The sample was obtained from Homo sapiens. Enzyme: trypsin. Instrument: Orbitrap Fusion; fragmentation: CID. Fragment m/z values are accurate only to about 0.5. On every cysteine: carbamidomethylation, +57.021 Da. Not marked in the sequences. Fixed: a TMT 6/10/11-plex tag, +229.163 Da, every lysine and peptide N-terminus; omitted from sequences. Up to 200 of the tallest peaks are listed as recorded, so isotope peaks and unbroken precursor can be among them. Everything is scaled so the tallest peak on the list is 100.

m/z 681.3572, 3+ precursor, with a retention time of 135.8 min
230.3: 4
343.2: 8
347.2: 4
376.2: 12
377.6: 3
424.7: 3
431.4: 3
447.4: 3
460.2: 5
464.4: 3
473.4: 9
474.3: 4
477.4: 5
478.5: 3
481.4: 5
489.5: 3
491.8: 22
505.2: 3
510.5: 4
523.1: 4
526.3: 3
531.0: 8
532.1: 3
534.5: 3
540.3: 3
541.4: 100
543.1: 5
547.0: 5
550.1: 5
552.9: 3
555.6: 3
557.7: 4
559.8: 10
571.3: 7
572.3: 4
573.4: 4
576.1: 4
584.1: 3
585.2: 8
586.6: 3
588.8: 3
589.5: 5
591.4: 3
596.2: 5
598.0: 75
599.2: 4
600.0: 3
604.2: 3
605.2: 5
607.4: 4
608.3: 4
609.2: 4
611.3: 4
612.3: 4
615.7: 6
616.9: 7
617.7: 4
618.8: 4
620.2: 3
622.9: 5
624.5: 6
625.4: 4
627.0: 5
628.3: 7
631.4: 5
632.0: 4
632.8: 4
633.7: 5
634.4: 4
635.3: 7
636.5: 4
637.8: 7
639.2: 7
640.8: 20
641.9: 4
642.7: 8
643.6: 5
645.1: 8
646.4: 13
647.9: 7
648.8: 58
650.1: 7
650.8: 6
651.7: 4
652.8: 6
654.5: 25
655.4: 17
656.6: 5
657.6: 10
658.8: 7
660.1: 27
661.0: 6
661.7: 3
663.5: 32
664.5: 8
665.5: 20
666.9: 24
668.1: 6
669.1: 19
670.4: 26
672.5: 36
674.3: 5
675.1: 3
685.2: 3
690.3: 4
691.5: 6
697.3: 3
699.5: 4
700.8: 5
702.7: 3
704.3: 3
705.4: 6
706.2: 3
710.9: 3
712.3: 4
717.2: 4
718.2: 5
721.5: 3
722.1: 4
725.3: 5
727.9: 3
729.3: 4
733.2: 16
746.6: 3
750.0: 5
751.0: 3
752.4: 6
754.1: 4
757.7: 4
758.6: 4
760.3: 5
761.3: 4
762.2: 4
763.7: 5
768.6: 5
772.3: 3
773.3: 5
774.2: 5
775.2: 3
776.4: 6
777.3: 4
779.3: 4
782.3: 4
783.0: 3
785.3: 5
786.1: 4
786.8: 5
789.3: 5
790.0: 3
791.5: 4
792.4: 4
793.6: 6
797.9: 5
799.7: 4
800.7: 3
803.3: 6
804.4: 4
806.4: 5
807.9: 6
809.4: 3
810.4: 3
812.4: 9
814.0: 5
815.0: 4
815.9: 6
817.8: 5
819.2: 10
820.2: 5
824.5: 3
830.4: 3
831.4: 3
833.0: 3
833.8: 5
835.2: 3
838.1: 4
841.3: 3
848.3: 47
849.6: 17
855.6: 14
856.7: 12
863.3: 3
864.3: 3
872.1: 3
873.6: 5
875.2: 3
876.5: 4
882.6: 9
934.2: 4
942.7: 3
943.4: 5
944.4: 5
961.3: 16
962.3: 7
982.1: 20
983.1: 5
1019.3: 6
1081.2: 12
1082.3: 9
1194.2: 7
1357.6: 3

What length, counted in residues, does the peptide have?
The peptide has 16 residues.

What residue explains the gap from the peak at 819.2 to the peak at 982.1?
Spacing 162.9 -> tyrosine (Y), residue mass 163.1.

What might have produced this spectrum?
1. FQAEGGYVLYPQIGDR (firm)

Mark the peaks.
343.2 is y6++; 491.8 is b7++; 541.4 is b8++; 576.1 is b3+; 598.0 is b9++; 640.8 is y11++; 660.1 is y12-H2O++; 669.1 is y12++; 670.4 is b10-H2O++; 685.2 is y6+; 819.2 is b6+; 820.2 is b6+ M+1; 848.3 is y7+ or b13++; 961.3 is y8+; 962.3 is y8+ M+1; 982.1 is b7+; 983.1 is b7+ M+1; 1081.2 is b8+; 1082.3 is b8+ M+1